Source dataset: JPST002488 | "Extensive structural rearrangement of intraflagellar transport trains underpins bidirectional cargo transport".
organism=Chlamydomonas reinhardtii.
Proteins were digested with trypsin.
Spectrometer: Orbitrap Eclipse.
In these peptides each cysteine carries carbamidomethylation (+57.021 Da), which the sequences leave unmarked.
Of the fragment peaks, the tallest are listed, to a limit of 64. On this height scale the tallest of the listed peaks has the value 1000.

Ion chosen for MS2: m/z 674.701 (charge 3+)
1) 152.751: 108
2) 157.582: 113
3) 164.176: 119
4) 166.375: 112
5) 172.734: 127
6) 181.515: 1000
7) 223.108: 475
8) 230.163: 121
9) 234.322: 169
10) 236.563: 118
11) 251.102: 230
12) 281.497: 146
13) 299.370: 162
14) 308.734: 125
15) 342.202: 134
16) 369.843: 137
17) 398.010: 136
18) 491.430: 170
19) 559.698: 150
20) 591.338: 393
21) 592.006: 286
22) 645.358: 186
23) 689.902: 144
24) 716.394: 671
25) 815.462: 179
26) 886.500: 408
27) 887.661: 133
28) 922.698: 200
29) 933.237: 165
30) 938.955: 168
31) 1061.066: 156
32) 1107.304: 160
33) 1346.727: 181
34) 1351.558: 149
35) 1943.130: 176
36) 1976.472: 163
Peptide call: SYPSLKPLASYVADLIER 0.90
Modified residues: none
Elemental formula: C93H148N22O28
Backbone bonds with an ion: 6 of 17
Protein's organism: Chlamydomonas reinhardtii
Labelled peaks: y6 (716.394); a2 (223.108); b8 (886.500); y16 3+ (591.338); b2 (251.102); y5 (645.358); y12 (1346.727); y7 (815.462); int. DLI (342.202)